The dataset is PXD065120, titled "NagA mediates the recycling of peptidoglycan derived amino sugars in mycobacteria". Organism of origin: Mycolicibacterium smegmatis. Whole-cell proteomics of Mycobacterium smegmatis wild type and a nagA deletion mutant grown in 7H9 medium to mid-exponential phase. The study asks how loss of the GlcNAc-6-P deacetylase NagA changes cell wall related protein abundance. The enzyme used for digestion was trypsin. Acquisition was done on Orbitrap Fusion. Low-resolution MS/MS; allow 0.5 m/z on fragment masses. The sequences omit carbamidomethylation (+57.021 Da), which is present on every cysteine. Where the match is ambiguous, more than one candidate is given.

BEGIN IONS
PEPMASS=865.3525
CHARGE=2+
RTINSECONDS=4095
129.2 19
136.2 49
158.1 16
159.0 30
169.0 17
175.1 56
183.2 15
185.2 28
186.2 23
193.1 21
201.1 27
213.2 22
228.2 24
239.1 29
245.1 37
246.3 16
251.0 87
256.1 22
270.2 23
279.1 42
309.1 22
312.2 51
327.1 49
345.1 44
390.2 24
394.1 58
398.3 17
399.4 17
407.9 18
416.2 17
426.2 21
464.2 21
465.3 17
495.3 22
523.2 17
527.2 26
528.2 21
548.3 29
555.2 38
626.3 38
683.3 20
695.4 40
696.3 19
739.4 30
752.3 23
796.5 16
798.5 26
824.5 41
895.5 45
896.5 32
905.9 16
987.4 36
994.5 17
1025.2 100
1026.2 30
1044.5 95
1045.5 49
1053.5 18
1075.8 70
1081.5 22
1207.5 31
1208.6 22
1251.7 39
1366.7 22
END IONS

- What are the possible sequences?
  #1 DYDEYGYEFGTAGSR: secure, 99%

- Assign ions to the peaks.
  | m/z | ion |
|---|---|
| 136.2 | Imm-Y |
| 158.1 | y1-NH3 |
| 175.1 | y1 |
| 245.1 | y2-NH3 |
| 251.0 | a2 |
| 279.1 | b2 |
| 390.2 | y4 |
| 394.1 | b3 |
| 495.3 | a4 |
| 523.2 | b4 |
| 548.3 | y6 |
| 695.4 | y7 |
| 696.3 | y7 isotope |
| 824.5 | y8 |
| 987.4 | y9 |
| 1044.5 | y10 |
| 1045.5 | y10 isotope |
| 1207.5 | y11 |
| 1208.6 | y11 isotope |

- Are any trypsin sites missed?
  None.

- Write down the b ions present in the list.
  b2, b3 and b4.

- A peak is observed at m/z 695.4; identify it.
  For m/z 695.4, the assignment is y7: the last 7 residues (FGTAGSR), charge 1+.

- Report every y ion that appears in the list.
  y1, y4, y6, y7, y8, y9, y10 and y11.